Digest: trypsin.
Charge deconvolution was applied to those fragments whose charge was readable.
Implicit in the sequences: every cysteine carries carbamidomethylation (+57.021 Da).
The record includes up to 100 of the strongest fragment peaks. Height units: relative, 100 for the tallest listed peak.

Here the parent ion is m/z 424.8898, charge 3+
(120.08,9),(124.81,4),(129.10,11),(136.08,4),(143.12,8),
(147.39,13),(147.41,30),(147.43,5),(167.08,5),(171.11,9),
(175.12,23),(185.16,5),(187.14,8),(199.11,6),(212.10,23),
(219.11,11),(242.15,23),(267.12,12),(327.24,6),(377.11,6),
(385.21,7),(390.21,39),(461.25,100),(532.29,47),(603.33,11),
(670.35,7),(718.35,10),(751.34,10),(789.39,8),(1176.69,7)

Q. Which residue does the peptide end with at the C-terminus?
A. R, that is, arginine.

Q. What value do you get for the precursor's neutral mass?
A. A neutral mass of 1271.648 Da follows from (m/z − 1.00728) × 3.

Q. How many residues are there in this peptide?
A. It contains 13 residues.

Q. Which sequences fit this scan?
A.
* VAALEADAAASQR 0.99

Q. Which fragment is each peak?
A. 143.12 [a2] | 171.11 [b2] | 175.12 [y1] | 242.15 [b3] | 385.21 [internal AALE] | 390.21 [y3] | 461.25 [y4] | 532.29 [y5] | 603.33 [y6] | 670.35 [b7] | 718.35 [y7] | 789.39 [y8]

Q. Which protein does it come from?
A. Signal-induced proliferation-associated 1-like protein 2 isoform X2 (LOC113497215, A0A7E5VVT9, Trichoplusia ni), residues 1624 to 1636.